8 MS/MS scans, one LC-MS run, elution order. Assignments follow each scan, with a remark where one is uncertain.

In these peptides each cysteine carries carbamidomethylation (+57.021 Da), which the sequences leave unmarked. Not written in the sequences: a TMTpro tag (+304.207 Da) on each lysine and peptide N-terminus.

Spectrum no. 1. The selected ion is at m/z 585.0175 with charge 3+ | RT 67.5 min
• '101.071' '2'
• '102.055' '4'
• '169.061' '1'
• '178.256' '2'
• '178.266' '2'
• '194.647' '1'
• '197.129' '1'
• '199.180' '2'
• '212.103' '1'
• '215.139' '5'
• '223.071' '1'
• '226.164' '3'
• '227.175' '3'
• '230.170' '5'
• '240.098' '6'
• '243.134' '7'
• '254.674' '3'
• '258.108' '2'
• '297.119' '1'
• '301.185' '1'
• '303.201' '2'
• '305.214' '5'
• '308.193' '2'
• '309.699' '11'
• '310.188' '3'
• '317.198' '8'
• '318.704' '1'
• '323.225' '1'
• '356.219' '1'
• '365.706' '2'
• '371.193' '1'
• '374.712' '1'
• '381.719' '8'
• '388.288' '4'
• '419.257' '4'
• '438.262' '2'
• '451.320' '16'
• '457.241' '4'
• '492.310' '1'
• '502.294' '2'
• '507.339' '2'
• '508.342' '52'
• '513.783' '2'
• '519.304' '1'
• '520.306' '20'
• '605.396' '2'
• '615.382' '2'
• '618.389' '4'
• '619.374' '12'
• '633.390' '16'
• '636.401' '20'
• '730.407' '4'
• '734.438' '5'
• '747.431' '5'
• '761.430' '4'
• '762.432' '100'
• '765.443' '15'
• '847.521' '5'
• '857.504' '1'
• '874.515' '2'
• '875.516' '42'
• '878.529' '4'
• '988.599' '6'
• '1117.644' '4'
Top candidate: NTLEILEQGK [0.99]
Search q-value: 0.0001
Source protein: Thiosulfate sulfurtransferase/rhodanese-like domain-containing protein 3 (Tstd3, Q9D0B5)
Observed mass: 1752.031 Da
Order not fixed by the main ion series: none
What each peak is: 762.432 is b4, 508.342 is y2, 875.516 is b5, 520.306 is b2, 636.401 is y3, 451.320 is y1, 633.390 is b3, 765.443 is y4, 619.374 is y3-NH3, 243.134 is int. LE, 988.599 is b6, 240.098 is int. EQ-H2O, 747.431 is y4-H2O, 215.139 is int. TL, 305.214 is intact tag, 847.521 is a5, 734.438 is a4, 102.055 is imm(E), 878.529 is y5, 1117.644 is b7, 618.389 is y3-H2O, 419.257 is b1, 254.674 is y2++, 226.164 is y1++, 310.188 is y3-NH3++, 227.175 is int. IL, 199.180 is int. IL-CO, 502.294 is b2-H2O, 101.071 is imm(Q), 605.396 is a3, 258.108 is int. EQ, 615.382 is b3-H2O, 318.704 is y3++, 356.219 is int. LEI, 374.712 is y4-NH3++, 857.504 is b5-H2O, 197.129 is int. TL-H2O, 492.310 is a2, 371.193 is int. LEQ

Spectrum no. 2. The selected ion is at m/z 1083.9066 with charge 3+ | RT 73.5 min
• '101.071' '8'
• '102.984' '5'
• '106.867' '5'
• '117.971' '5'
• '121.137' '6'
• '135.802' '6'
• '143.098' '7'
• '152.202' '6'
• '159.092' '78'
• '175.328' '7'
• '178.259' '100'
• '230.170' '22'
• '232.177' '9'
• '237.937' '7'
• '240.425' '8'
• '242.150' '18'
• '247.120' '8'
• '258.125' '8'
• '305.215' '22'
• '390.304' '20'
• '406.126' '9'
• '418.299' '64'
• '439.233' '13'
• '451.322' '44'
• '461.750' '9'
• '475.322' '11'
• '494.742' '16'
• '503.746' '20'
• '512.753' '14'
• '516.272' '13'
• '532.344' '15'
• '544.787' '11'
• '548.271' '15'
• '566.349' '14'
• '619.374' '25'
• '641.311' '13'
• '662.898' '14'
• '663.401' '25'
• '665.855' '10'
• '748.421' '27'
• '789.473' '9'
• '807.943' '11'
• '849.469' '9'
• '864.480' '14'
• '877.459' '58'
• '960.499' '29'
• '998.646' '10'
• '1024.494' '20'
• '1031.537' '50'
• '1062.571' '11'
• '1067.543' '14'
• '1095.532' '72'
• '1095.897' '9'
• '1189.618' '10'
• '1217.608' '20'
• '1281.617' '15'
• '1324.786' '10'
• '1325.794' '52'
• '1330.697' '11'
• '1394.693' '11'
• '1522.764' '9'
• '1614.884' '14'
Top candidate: IGGSEEM[+15.9949]AWLQICEPTEKDK [0.99]
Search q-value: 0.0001
Source protein: Myomesin 2 (Myom2, Q14BI5)
Observed mass: 3248.698 Da
Order not fixed by the main ion series: C13-E14, P15-E17
What each peak is: 159.092 is imm(W), 1095.532 is b8, 418.299 is b1, 877.459 is b6, 1325.794 is y6, 1031.537 is b8-CH4SO, 451.322 is y1, 960.499 is b7-CH4SO, 748.421 is b5, 663.401 is y6++, 619.374 is b4, 305.215 is intact tag, 1217.608 is b9-CH4SO, 1024.494 is b7, 390.304 is a1, 242.150 is int. LQ, 1281.617 is b9, 532.344 is b3, 1067.543 is a8, 864.480 is y9++, 566.349 is y2, 1614.884 is y8, 475.322 is b2, 1394.693 is b10, 1330.697 is b10-CH4SO, 1062.571 is precursor-CH4SO+++, 807.943 is y8++, 998.646 is y3, 849.469 is a6, 1522.764 is b11, 406.126 is int. EEM[+15.9949], 101.071 is imm(Q), 258.125 is int. AW

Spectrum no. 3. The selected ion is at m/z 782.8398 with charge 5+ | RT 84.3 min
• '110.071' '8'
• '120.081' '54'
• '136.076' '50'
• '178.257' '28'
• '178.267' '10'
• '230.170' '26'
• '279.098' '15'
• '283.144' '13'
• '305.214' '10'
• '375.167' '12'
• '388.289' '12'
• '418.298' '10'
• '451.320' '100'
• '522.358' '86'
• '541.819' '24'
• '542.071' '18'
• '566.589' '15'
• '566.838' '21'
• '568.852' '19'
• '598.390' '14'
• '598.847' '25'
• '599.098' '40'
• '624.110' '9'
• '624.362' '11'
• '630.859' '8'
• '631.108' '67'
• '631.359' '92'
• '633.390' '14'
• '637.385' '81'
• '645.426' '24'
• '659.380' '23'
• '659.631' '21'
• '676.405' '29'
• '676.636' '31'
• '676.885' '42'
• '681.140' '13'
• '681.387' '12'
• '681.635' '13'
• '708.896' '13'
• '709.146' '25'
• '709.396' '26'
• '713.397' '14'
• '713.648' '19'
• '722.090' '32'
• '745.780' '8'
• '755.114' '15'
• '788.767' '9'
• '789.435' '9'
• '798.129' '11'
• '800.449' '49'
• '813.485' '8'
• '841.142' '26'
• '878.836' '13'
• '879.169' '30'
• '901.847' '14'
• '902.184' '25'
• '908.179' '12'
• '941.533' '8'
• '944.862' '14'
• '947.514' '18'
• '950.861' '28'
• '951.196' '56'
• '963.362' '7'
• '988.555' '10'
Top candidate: INGKDSIEKEHVEEISELFYDAK [0.99]
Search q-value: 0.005
Source protein: RuvB-like 1 (Ruvbl1, P60122)
Observed mass: 3909.163 Da
Order not fixed by the main ion series: N2-D5, S6-K9, S16-E17
What each peak is: 451.320 is y1, 522.358 is y2, 637.385 is y3, 951.196 is b17+++ 13C, 120.081 is imm(F), 136.076 is imm(Y), 800.449 is y4, 722.090 is b11+++, 879.169 is b15+++ 13C, 676.405 is b10+++, 950.861 is b17+++, 841.142 is b14+++, 568.852 is b5++, 947.514 is y5, 279.098 is int. YD, 755.114 is b12+++, 633.390 is b9+++, 878.836 is b15+++, 798.129 is b13+++, 988.555 is b18+++, 305.214 is intact tag, 418.298 is b1, 110.071 is imm(H)

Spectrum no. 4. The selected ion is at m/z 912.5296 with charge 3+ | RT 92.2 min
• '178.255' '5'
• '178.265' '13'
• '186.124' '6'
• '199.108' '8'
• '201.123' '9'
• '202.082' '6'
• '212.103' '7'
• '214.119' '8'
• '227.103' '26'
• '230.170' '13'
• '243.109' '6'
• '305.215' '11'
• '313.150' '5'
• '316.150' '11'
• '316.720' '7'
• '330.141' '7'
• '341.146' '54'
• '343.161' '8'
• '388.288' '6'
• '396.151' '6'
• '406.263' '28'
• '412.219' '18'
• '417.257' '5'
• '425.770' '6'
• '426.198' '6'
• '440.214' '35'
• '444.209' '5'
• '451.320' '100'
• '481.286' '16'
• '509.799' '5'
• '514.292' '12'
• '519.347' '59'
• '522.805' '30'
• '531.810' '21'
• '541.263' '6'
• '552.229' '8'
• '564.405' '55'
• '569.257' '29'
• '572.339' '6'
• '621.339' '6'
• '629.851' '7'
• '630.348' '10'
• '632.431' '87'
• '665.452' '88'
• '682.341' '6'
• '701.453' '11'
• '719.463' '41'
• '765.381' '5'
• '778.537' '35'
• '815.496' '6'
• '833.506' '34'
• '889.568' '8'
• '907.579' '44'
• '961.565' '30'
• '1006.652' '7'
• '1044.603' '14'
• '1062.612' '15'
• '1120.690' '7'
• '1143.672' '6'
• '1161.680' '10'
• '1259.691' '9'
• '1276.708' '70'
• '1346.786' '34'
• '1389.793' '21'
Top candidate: TILSNQTVDIPENVEITLK [0.99]
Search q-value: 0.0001
Observed mass: 2734.567 Da
Order not fixed by the main ion series: P11-E12
What each peak is: 451.320 is y1, 665.452 is y3, 632.431 is b3, 1276.708 is b9, 519.347 is b2, 564.405 is y2, 341.146 is int. PEN, 907.579 is y5, 719.463 is b4, 440.214 is int. PENV, 778.537 is y4, 1346.786 is y9, 833.506 is b5, 961.565 is b6, 569.257 is int. PENVE, 406.263 is b1, 227.103 is int. PE, 1389.793 is b10, 1062.612 is b7, 1044.603 is b7-H2O, 305.215 is intact tag, 701.453 is b4-H2O, 316.150 is int. TVD, 1161.680 is b8, 1259.691 is b9-NH3, 201.123 is int. LS, 343.161 is int. ENV, 889.568 is y5-H2O, 199.108 is int. PE-CO, 214.119 is int. NV, 1006.652 is y6, 330.141 is int. SNQ, 1120.690 is y7, 682.341 is int. PENVEI, 186.124 is int. NV-CO, 243.109 is int. NQ, 815.496 is b5-H2O, 1143.672 is b8-H2O, 202.082 is int. SN, 444.209 is int. QTVD

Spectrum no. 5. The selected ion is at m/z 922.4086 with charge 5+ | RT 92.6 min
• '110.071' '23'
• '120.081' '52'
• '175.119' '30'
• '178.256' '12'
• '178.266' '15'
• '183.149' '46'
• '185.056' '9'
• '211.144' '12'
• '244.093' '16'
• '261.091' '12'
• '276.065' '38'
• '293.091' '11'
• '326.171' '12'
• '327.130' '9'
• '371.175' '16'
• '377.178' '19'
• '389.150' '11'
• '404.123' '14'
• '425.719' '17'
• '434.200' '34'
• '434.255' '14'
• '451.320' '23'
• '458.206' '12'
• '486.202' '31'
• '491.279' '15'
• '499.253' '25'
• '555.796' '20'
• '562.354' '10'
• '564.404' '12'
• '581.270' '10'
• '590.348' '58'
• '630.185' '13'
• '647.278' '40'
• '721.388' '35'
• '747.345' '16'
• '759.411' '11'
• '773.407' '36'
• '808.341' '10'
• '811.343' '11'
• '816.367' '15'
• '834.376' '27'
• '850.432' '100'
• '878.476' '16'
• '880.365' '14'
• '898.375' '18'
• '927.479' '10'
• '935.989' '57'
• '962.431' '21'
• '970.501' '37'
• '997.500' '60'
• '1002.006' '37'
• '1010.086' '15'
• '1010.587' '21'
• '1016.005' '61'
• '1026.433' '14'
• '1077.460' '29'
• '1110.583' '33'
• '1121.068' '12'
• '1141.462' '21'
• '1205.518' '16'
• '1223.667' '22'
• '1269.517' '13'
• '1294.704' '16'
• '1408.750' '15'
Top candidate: EGVMEFLLANHPLDCPICDQGGECDLQDQSM[+15.9949]M[+15.9949]FGSDR [0.99]
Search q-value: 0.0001
Source protein: NADH-ubiquinone oxidoreductase 75 kDa subunit, mitochondrial (Ndufs1, Q91VD9)
Observed mass: 4607.007 Da
Order not fixed by the main ion series: P12-L13, P16-I17, C18-M32, S35-D36
What each peak is: 850.432 is b5, 1016.005 is b15++, 997.500 is b6, 590.348 is b3, 935.989 is b14++, 120.081 is imm(F), 183.149 is int. PL-CO, 276.065 is int. DC, 773.407 is b11++, 721.388 is b4, 434.200 is y4, 1110.583 is b7, 486.202 is int. PLDC, 175.119 is y1, 110.071 is imm(H), 1223.667 is b8, 1141.462 is y10-CH4SO, 377.178 is y3, 898.375 is y8-CH4SO, 1294.704 is b9, 371.175 is int. CPI, 878.476 is b13++, 244.093 is int. DQ, 1408.750 is b10, 491.279 is b2, 434.255 is b1, 404.123 is int. CDQ, 1026.433 is y9-CH4SO, 1269.517 is y11-CH4SO, 211.144 is int. PL, 261.091 is int. ME, 326.171 is int. PLD, 1121.068 is b17++, 389.150 is int. LDC, 811.343 is y7-CH4SO, 562.354 is a3, 581.270 is y5, 927.479 is b14-NH3++

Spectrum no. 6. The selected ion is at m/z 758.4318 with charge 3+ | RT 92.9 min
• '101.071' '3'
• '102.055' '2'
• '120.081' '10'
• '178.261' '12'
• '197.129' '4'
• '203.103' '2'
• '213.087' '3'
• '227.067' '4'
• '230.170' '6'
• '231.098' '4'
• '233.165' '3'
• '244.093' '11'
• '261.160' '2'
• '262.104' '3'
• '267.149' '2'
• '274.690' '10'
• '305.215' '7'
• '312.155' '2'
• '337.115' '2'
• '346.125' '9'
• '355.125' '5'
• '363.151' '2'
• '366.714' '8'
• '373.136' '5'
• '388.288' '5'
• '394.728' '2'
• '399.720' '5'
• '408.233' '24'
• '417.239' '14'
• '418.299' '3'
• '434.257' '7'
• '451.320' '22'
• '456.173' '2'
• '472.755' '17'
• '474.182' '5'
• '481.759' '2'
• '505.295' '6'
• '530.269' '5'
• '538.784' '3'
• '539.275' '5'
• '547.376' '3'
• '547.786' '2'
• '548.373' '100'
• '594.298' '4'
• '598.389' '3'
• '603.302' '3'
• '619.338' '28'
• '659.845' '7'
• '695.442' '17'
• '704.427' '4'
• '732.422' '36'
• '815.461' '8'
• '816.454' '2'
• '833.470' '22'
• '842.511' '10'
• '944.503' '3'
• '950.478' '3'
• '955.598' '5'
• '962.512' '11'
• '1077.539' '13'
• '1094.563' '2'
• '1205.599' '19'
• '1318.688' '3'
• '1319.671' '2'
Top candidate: EANLTEDQILFFPK [0.99]
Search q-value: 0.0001
Source protein: Complement component C8 gamma chain (C8g, Q8VCG4)
Observed mass: 2272.274 Da
Order not fixed by the main ion series: none
What each peak is: 548.373 is y2, 732.422 is b4, 619.338 is b3, 833.470 is b5, 451.320 is y1, 1205.599 is b8, 695.442 is y3, 1077.539 is b7, 244.093 is int. DQ, 962.512 is b6, 274.690 is y2++, 842.511 is y4, 120.081 is imm(F), 346.125 is int. TED, 815.461 is b5-H2O, 305.215 is intact tag, 434.257 is b1, 505.295 is b2, 955.598 is y5, 355.125 is int. EDQ-H2O, 474.182 is int. TEDQ, 373.136 is int. EDQ, 231.098 is int. TE, 704.427 is a4, 233.165 is int. LF-CO, 944.503 is b6-H2O, 101.071 is imm(Q), 213.087 is int. TE-H2O, 1318.688 is b9, 261.160 is int. LF, 102.055 is imm(E), 203.103 is int. TE-CO

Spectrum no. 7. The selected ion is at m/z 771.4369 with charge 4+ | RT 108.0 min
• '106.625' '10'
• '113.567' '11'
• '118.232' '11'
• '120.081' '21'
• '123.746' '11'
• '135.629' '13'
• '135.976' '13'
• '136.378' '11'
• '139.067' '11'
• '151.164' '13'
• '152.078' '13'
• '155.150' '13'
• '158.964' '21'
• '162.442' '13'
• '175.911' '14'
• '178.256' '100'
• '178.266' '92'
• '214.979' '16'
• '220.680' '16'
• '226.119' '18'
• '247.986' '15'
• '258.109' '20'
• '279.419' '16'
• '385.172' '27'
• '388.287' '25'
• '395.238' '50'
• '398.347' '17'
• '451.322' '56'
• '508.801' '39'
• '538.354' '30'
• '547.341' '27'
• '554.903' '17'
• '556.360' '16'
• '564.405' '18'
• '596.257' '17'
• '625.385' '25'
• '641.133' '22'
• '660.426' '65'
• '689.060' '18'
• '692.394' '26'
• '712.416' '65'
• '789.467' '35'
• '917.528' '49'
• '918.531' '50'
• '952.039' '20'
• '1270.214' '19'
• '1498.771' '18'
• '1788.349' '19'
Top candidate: ELLEQVAEFEKAEFVSSSK [0.90]
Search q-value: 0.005
Source protein: Leucine zipper transcription factor-like protein 1 (Lztfl1, Q9JHQ5)
Observed mass: 3081.718 Da
Order not fixed by the main ion series: E1-L2, V6-V15
What each peak is: 712.416 is y4, 660.426 is b3, 451.322 is y1, 918.531 is b5 13C, 917.528 is b5, 789.467 is b4, 538.354 is y2, 547.341 is b2, 625.385 is y3, 120.081 is imm(F)

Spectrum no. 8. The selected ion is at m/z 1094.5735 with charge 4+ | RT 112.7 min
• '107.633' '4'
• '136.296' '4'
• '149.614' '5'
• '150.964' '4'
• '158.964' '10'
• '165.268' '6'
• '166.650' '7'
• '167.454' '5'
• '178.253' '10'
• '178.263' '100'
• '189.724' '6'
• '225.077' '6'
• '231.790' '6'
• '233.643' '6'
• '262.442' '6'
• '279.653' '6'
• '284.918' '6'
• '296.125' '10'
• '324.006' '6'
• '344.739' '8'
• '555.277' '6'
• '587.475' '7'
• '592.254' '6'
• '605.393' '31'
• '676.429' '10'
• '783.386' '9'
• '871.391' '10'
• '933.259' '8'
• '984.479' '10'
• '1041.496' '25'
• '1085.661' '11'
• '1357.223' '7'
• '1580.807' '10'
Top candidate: FCSGDLGPESILPDTQLLDPM[+15.9949]LAEAPTTPLAQAPGK [0.60]
Observed mass: 4374.265 Da
What each peak is: 605.393 is y3, 1041.496 is b7, 1085.661 is y8, 676.429 is y4, 984.479 is b6, 871.391 is b5, 555.277 is int. PDTQL

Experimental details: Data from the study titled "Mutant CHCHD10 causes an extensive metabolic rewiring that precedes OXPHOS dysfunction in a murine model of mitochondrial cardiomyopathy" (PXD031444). The sample was sourced from Mus musculus. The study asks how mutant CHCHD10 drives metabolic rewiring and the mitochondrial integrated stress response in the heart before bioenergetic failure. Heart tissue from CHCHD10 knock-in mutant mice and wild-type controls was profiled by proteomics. The sample: material: heart. Proteolysis: trypsin. The spectra come from Orbitrap Fusion Lumos, and fragmentation was by HCD.